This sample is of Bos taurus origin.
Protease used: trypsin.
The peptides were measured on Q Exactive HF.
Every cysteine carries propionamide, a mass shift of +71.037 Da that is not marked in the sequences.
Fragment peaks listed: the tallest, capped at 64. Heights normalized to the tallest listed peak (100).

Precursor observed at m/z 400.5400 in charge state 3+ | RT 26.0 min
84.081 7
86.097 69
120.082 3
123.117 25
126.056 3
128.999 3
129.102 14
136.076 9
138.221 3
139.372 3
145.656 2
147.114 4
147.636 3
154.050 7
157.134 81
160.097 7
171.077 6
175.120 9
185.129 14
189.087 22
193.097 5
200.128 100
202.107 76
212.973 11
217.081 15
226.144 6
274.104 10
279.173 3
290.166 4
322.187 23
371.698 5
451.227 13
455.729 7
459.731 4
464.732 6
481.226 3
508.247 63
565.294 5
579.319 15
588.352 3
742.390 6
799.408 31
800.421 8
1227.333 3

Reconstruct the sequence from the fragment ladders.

The uncharged mass of the precursor at m/z 400.5400 (3+) is 1198.598 Da.

y series, read from the C-terminus, beginning at water plus a proton (19.018):
y1 175.120: +156.102 = R
y2 322.187: +147.067 = F
y3 451.227: +129.040 = E
y4 579.319: +128.092 = K
y5 742.390: +163.071 = Y
y6 799.408: +57.018 = G
Last y ion to whole peptide (MH+): 400.20 = an unassigned stretch

Partial sequence: {400.20}GYKEFR.

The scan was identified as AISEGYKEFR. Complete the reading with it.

400.20 Da is AISE, whose residues add up to 400.196.
Whole peptide: calculated 1198.598 Da, measured 1198.598.

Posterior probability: 0.99
Annotation:
84.081 imm K-NH3
86.097 imm L/I
120.082 imm F
136.076 imm Y
157.134 a2
175.120 y1
185.129 b2
189.087 internal SE-CO
217.081 internal SE
274.104 internal SEG
290.166 y4 2+
322.187 y2
371.698 y5 2+
451.227 y3
455.729 y7-H2O 2+
464.732 y7 2+
508.247 y8 2+
579.319 y4
742.390 y5
799.408 y6